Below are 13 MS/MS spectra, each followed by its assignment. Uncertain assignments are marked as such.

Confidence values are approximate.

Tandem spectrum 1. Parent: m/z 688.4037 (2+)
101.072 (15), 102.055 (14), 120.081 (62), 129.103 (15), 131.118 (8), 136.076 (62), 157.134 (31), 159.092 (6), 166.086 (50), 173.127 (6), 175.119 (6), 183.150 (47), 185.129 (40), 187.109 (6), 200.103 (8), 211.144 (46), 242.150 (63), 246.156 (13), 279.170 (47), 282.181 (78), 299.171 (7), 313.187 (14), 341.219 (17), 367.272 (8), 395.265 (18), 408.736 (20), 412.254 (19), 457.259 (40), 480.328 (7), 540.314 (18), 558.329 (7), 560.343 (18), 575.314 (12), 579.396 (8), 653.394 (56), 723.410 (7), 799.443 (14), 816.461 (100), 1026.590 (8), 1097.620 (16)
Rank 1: LQVAQLYPIAIF
Chance of being right: 0.99
Runners-up: -
Modifications: none
Peak assignments:
101.072 15 imm. Q
102.055 14 ?
120.081 62 imm. F
129.103 15 ?
131.118 8 ?
136.076 62 imm. Y
157.134 31 int. IA-CO
159.092 6 ?
166.086 50 y1
173.127 6 ?
175.119 6 ?
183.150 47 int. PI-CO
185.129 40 int. IA
187.109 6 ?
200.103 8 int. AQ
211.144 46 int. PI
242.150 63 b2
246.156 13 ?
279.170 47 y2
282.181 78 int. PIA
299.171 7 int. QVA
313.187 14 int. AQL
341.219 17 b3
367.272 8 ?
395.265 18 int. PIAI
408.736 20 ?
412.254 19 b4
457.259 40 ?
480.328 7 ?
540.314 18 b5
558.329 7 ?
560.343 18 y5
575.314 12 ?
579.396 8 ?
653.394 56 b6
723.410 7 y6
799.443 14 b7-NH3
816.461 100 b7
1026.590 8 b9
1097.620 16 b10

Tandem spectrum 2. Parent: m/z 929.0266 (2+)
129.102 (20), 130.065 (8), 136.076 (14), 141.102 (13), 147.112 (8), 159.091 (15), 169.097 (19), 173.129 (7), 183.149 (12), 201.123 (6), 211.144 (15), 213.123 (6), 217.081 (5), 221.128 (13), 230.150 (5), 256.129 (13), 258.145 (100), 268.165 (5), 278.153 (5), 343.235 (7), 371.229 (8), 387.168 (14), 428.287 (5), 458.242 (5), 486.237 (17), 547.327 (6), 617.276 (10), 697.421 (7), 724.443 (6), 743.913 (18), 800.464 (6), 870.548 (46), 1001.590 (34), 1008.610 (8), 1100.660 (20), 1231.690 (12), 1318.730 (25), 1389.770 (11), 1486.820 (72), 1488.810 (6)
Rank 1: SGLLPASMVMPLLGLVMK
Chance of being right: 0.99
Runners-up: -
Modifications: none
Peak assignments:
129.102 20 y1-H2O
130.065 8 ?
136.076 14 ?
141.102 13 int. PA-CO
147.112 8 y1
159.091 15 ?
169.097 19 int. PA
173.129 7 ?
183.149 12 int. LP-CO
201.123 6 ?
211.144 15 int. LP
213.123 6 ?
217.081 5 ?
221.128 13 ?
230.150 5 a3
256.129 13 int. PAS
258.145 100 b3
268.165 5 ?
278.153 5 y2
343.235 7 a4
371.229 8 b4
387.168 14 int. PASM
428.287 5 ?
458.242 5 ?
486.237 17 int. PASMV
547.327 6 y5
617.276 10 int. PASMVM
697.421 7 ?
724.443 6 ?
743.913 18 y14^2
800.464 6 ?
870.548 46 y8
1001.590 34 y9
1008.610 8 ?
1100.660 20 y10
1231.690 12 y11
1318.730 25 y12
1389.770 11 y13
1486.820 72 y14
1488.810 6 ?

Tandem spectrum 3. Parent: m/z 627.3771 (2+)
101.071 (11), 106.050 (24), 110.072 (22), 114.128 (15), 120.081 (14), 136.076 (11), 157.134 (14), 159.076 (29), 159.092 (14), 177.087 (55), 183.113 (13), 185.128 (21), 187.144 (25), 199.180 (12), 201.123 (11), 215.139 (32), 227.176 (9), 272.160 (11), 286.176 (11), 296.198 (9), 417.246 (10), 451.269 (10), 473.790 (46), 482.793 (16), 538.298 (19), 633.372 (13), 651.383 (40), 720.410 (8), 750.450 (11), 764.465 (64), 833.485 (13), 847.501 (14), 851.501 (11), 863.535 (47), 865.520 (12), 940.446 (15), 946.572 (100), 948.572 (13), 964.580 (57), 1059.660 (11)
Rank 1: LLSHSLLVTLAS
Chance of being right: 0.99
Runners-up: -
Modifications: none
Peak assignments:
101.071 11 ?
106.050 24 y1
110.072 22 imm. H
114.128 15 ?
120.081 14 ?
136.076 11 ?
157.134 14 int. LA-CO
159.076 29 y2-H2O
159.092 14 ?
177.087 55 y2
183.113 13 int. LS-H2O
185.128 21 int. LA
187.144 25 int. TL-CO
199.180 12 a2
201.123 11 int. LS
215.139 32 int. TL
227.176 9 b2
272.160 11 y3-H2O
286.176 11 int. TLA
296.198 9 b3-H2O
417.246 10 ?
451.269 10 b4
473.790 46 b9-H2O^2
482.793 16 b9^2
538.298 19 b5
633.372 13 b6-H2O
651.383 40 b6
720.410 8 ?
750.450 11 ?
764.465 64 b7
833.485 13 ?
847.501 14 ?
851.501 11 ?
863.535 47 b8
865.520 12 ?
940.446 15 ?
946.572 100 b9-H2O
948.572 13 ?
964.580 57 b9
1059.660 11 b10-H2O

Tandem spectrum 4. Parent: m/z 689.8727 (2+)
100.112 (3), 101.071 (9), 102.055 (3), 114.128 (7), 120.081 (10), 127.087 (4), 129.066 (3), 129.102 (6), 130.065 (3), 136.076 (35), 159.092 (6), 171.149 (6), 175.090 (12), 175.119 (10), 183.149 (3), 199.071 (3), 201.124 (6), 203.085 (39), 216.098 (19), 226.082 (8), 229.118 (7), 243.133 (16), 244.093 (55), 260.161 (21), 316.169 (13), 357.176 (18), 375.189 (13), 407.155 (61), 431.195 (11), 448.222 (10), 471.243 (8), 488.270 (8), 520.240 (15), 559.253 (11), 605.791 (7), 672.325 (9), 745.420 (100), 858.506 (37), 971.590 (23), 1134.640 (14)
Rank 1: NEYIIPITSATR at M+1
Chance of being right: 0.90
Runners-up: -
Modifications: none
Peak assignments:
100.112 3 ?
101.071 9 ?
102.055 3 imm. E
114.128 7 ?
120.081 10 ?
127.087 4 ?
129.066 3 ?
129.102 6 ?
130.065 3 ?
136.076 35 imm. Y
159.092 6 ?
171.149 6 ?
175.090 12 ?
175.119 10 y1
183.149 3 ?
199.071 3 ?
201.124 6 ?
203.085 39 ?
216.098 19 a2
226.082 8 b2-H2O
229.118 7 ?
243.133 16 ?
244.093 55 b2
260.161 21 ?
316.169 13 ?
357.176 18 ?
375.189 13 ?
407.155 61 b3
431.195 11 ?
448.222 10 ?
471.243 8 ?
488.270 8 ?
520.240 15 b4
559.253 11 ?
605.791 7 ?
672.325 9 ?
745.420 100 y7
858.506 37 y8
971.590 23 y9
1134.640 14 ?

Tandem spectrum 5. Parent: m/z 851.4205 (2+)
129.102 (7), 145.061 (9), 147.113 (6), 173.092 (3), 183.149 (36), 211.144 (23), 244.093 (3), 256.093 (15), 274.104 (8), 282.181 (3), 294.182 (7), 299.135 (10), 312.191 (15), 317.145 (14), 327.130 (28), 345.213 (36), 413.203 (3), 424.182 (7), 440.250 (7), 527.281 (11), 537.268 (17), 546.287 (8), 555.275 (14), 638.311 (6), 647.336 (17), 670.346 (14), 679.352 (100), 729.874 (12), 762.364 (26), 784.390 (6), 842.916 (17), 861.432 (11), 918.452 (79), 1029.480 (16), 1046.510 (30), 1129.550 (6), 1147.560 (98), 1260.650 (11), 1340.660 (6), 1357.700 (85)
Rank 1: AN(+0.98)GTPITQGVDTSNPTK
Chance of being right: 0.98
Runners-up: -
Modifications: deamidation on N2
Peak assignments:
129.102 7 y1-H2O
145.061 9 ?
147.113 6 y1
173.092 3 ?
183.149 36 int. PI-CO
211.144 23 int. PI
244.093 3 b3
256.093 15 int. N(+0.98)GT-H2O
274.104 8 int. N(+0.98)GT
282.181 3 ?
294.182 7 int. TPI-H2O
299.135 10 int. SNP
312.191 15 int. TPI
317.145 14 ?
327.130 28 b4-H2O
345.213 36 y3
413.203 3 ?
424.182 7 b5-H2O
440.250 7 int. PITQ
527.281 11 a6
537.268 17 b6-H2O
546.287 8 y5
555.275 14 b6
638.311 6 b7-H2O
647.336 17 y6
670.346 14 y13-H2O^2
679.352 100 y13^2
729.874 12 y14^2
762.364 26 y7
784.390 6 b8
842.916 17 ?
861.432 11 y8
918.452 79 y9
1029.480 16 y10-NH3
1046.510 30 y10
1129.550 6 y11-H2O
1147.560 98 y11
1260.650 11 y12
1340.660 6 y13-NH3
1357.700 85 y13

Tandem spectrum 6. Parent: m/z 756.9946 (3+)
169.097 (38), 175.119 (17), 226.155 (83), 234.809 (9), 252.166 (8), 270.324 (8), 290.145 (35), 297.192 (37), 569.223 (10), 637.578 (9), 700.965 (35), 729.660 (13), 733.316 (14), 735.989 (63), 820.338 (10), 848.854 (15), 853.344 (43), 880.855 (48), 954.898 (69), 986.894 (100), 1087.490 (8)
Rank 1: APKPDGPGGGPGGSHM(+15.99)GGNYGDDR
Chance of being right: 0.25
Runners-up: APKPDGP(+15.99)GGGPGGSHMGGNYGDDR, 0.10; APKPDGPGGGP(+15.99)GGSHMGGNYGDDR, 0.10
The site of the modification is ambiguous.
Peak assignments, taking the likeliest candidate:
169.097 38 b2
175.119 17 y1
226.155 83 int. PK
234.809 9 ?
252.166 8 ?
270.324 8 ?
290.145 35 y2
297.192 37 b3
569.223 10 y10^2
637.578 9 ?
700.965 35 y22^3
729.660 13 ?
733.316 14 y23^3
735.989 63 ?
820.338 10 ?
848.854 15 y19-CH4SO^2
853.344 43 y8
880.855 48 y19^2
954.898 69 y21-CH4SO^2
986.894 100 y21^2
1087.490 8 ?

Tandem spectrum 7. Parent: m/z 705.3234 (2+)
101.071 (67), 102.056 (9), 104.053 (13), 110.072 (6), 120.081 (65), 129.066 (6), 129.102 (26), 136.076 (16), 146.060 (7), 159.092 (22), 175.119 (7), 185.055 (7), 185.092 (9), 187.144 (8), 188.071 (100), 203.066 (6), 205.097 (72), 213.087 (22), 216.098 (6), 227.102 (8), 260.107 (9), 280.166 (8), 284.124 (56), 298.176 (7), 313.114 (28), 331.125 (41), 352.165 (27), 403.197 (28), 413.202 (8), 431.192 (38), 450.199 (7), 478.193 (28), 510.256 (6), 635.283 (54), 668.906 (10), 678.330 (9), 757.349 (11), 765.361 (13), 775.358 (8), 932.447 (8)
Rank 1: DSQFPSIPDAFW
Chance of being right: 0.99
Runners-up: -
Modifications: none
Peak assignments:
101.071 67 imm. Q
102.056 9 ?
104.053 13 ?
110.072 6 ?
120.081 65 imm. F
129.066 6 ?
129.102 26 ?
136.076 16 ?
146.060 7 ?
159.092 22 imm. W
175.119 7 ?
185.055 7 b2-H2O
185.092 9 int. PS
187.144 8 ?
188.071 100 ?
203.066 6 b2
205.097 72 y1
213.087 22 int. PD
216.098 6 int. SQ
227.102 8 ?
260.107 9 ?
280.166 8 int. PSI-H2O
284.124 56 int. PDA
298.176 7 int. PSI
313.114 28 b3-H2O
331.125 41 b3
352.165 27 y2
403.197 28 ?
413.202 8 int. SIPD
431.192 38 int. PDAF
450.199 7 a4
478.193 28 b4
510.256 6 int. PSIPD
635.283 54 y5
668.906 10 ?
678.330 9 ?
757.349 11 b7-H2O
765.361 13 ?
775.358 8 b7
932.447 8 y8

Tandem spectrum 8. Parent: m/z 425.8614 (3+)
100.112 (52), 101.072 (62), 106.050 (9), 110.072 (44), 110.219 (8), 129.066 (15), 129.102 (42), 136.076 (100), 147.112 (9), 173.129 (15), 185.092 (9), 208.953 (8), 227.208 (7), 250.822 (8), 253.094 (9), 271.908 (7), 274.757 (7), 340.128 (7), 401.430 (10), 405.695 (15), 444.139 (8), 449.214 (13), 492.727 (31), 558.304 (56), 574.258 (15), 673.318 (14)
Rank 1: GAYSSHDPQGSR(+14.02)
Chance of being right: 0.70
Runners-up: GAYSSHD(+14.02)PQGSR, 0.15
The site of the modification is ambiguous.
Peak assignments, taking the likeliest candidate:
100.112 52 ?
101.072 62 a2
106.050 9 ?
110.072 44 imm. H
110.219 8 ?
129.066 15 b2
129.102 42 ?
136.076 100 imm. Y
147.112 9 ?
173.129 15 ?
185.092 9 ?
208.953 8 ?
227.208 7 ?
250.822 8 ?
253.094 9 int. HD
271.908 7 ?
274.757 7 ?
340.128 7 ?
401.430 10 ?
405.695 15 y7^2
444.139 8 ?
449.214 13 y8^2
492.727 31 y9^2
558.304 56 y5
574.258 15 y10^2
673.318 14 y6

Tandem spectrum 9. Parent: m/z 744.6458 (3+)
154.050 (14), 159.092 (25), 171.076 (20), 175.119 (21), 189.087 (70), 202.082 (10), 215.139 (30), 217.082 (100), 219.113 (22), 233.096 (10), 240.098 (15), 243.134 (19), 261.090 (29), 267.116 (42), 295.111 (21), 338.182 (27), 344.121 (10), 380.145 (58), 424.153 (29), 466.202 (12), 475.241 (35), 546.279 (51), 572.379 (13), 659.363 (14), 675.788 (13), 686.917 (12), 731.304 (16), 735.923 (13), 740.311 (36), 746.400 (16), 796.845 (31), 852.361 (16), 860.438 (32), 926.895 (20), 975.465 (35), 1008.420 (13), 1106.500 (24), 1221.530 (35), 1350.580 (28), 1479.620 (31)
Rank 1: SEYMEIEEDMN(+0.98)NSIAHYR
Chance of being right: 0.95
Runners-up: -
Modifications: deamidation on N11
Peak assignments:
154.050 14 ?
159.092 25 ?
171.076 20 ?
175.119 21 y1
189.087 70 a2
202.082 10 int. NS
215.139 30 int. EI-CO
217.082 100 b2
219.113 22 ?
233.096 10 int. ME-CO
240.098 15 ?
243.134 19 int. EI
261.090 29 int. ME
267.116 42 int. YM-CO
295.111 21 int. YM
338.182 27 y2
344.121 10 ?
380.145 58 b3
424.153 29 int. EYM
466.202 12 ?
475.241 35 y3
546.279 51 y4
572.379 13 ?
659.363 14 y5
675.788 13 y11^2
686.917 12 ?
731.304 16 y12-H2O^2
735.923 13 ?
740.311 36 y12^2
746.400 16 y6
796.845 31 ?
852.361 16 ?
860.438 32 y7
926.895 20 y15^2
975.465 35 y8
1008.420 13 y16^2
1106.500 24 y9
1221.530 35 y10
1350.580 28 y11
1479.620 31 y12

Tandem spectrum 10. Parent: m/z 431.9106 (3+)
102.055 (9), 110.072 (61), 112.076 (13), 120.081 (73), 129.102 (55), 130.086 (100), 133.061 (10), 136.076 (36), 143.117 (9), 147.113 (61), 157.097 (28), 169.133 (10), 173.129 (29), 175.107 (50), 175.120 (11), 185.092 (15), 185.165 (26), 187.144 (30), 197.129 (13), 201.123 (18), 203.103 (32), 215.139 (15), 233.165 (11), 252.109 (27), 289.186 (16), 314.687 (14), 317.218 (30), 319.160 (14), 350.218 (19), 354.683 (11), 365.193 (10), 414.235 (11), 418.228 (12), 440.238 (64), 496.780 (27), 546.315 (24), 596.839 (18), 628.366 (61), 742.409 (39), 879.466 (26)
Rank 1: TTVIHNPVDGIK
Chance of being right: 0.99
Runners-up: -
Modifications: none
Peak assignments:
102.055 9 ?
110.072 61 imm. H
112.076 13 ?
120.081 73 ?
129.102 55 y1-H2O
130.086 100 y1-NH3
133.061 10 ?
136.076 36 ?
143.117 9 ?
147.113 61 y1
157.097 28 ?
169.133 10 int. PV-CO
173.129 29 int. TV-CO
175.107 50 a2
175.120 11 ?
185.092 15 b2-H2O
185.165 26 ?
187.144 30 ?
197.129 13 int. PV
201.123 18 int. TV
203.103 32 b2
215.139 15 ?
233.165 11 ?
252.109 27 int. HN
289.186 16 ?
314.687 14 y6^2
317.218 30 y3
319.160 14 ?
350.218 19 int. VIH
354.683 11 ?
365.193 10 int. IHN
414.235 11 y4-H2O
418.228 12 ?
440.238 64 y8^2
496.780 27 y9^2
546.315 24 y10^2
596.839 18 y11^2
628.366 61 y6
742.409 39 y7
879.466 26 y8

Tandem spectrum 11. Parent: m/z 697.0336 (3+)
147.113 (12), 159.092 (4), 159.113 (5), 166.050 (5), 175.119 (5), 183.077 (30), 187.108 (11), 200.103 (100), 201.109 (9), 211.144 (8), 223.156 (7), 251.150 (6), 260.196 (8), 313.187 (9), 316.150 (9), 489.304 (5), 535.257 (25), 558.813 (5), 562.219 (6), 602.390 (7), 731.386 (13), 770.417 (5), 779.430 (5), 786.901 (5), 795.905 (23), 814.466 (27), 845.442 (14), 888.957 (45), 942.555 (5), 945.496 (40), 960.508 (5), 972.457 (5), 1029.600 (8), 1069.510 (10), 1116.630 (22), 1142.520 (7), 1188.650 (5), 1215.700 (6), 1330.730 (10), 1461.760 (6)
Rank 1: AQISVEMDVSSKPDLSAALK
Chance of being right: 0.99
Runners-up: -
Modifications: none
Peak assignments:
147.113 12 y1
159.092 4 ?
159.113 5 int. SV-CO
166.050 5 ?
175.119 5 ?
183.077 30 b2-NH3
187.108 11 int. SV
200.103 100 b2
201.109 9 ?
211.144 8 ?
223.156 7 ?
251.150 6 ?
260.196 8 y2
313.187 9 b3
316.150 9 int. SVE
489.304 5 y5
535.257 25 ?
558.813 5 y11^2
562.219 6 ?
602.390 7 y6
731.386 13 y14^2
770.417 5 ?
779.430 5 ?
786.901 5 y15-H2O^2
795.905 23 y15^2
814.466 27 y8
845.442 14 y16^2
888.957 45 y17^2
942.555 5 y9
945.496 40 y18^2
960.508 5 ?
972.457 5 ?
1029.600 8 y10
1069.510 10 ?
1116.630 22 y11
1142.520 7 ?
1188.650 5 ?
1215.700 6 y12
1330.730 10 y13
1461.760 6 y14

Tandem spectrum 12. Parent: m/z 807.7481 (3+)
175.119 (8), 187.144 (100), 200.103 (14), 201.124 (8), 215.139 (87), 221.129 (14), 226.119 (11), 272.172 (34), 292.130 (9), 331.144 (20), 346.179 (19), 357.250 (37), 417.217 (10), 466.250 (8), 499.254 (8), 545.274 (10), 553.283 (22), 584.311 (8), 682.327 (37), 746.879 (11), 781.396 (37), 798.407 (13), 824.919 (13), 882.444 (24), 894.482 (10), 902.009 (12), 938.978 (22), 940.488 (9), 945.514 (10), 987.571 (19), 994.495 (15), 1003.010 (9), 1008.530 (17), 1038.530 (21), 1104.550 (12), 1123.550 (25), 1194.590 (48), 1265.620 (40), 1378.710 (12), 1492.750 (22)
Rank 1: TLMAQIDGVNLAAN(+0.98)NLVESGHPR
Chance of being right: 0.95
Runners-up: -
Modifications: deamidation on N14
Peak assignments:
175.119 8 y1
187.144 100 a2
200.103 14 int. AQ
201.124 8 ?
215.139 87 b2
221.129 14 ?
226.119 11 ?
272.172 34 y2
292.130 9 ?
331.144 20 int. MAQ
346.179 19 b3
357.250 37 ?
417.217 10 b4
466.250 8 y4
499.254 8 ?
545.274 10 b5
553.283 22 y5
584.311 8 ?
682.327 37 y6
746.879 11 y14^2
781.396 37 y7
798.407 13 ?
824.919 13 y16^2
882.444 24 y17^2
894.482 10 y8
902.009 12 ?
938.978 22 y18^2
940.488 9 ?
945.514 10 ?
987.571 19 ?
994.495 15 y19-NH3^2
1003.010 9 y19^2
1008.530 17 y9
1038.530 21 y20^2
1104.550 12 ?
1123.550 25 y10
1194.590 48 y11
1265.620 40 y12
1378.710 12 y13
1492.750 22 y14

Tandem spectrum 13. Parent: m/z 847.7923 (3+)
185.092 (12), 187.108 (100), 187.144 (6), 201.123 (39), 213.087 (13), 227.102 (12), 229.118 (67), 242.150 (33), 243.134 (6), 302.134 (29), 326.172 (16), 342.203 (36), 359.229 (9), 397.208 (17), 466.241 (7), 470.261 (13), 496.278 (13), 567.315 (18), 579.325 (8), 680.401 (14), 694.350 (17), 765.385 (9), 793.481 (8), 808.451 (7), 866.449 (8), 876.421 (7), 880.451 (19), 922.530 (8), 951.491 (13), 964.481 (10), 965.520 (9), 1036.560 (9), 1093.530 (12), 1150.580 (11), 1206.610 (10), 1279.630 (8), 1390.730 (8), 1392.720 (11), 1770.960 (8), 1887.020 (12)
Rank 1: DLLQPEVAVALLEAQAGTGHIIDPA
Chance of being right: 0.99
Runners-up: -
Modifications: none
Peak assignments:
185.092 12 int. DP-CO
187.108 100 y2
187.144 6 ?
201.123 39 a2
213.087 13 int. DP
227.102 12 int. PE
229.118 67 b2
242.150 33 int. LQ
243.134 6 int. LE
302.134 29 y3
326.172 16 int. PEV
342.203 36 b3
359.229 9 ?
397.208 17 y4-H2O
466.241 7 ?
470.261 13 b4
496.278 13 int. PEVAV
567.315 18 b5
579.325 8 ?
680.401 14 ?
694.350 17 ?
765.385 9 ?
793.481 8 ?
808.451 7 ?
866.449 8 b8
876.421 7 ?
880.451 19 y9
922.530 8 ?
951.491 13 y10
964.481 10 ?
965.520 9 b9
1036.560 9 b10
1093.530 12 ?
1150.580 11 y12
1206.610 10 ?
1279.630 8 y13
1390.730 8 ?
1392.720 11 y14
1770.960 8 ?
1887.020 12 ?

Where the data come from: The sample comes from Mus musculus. Enzyme used for proteolysis: trypsin. Data acquired on Q Exactive.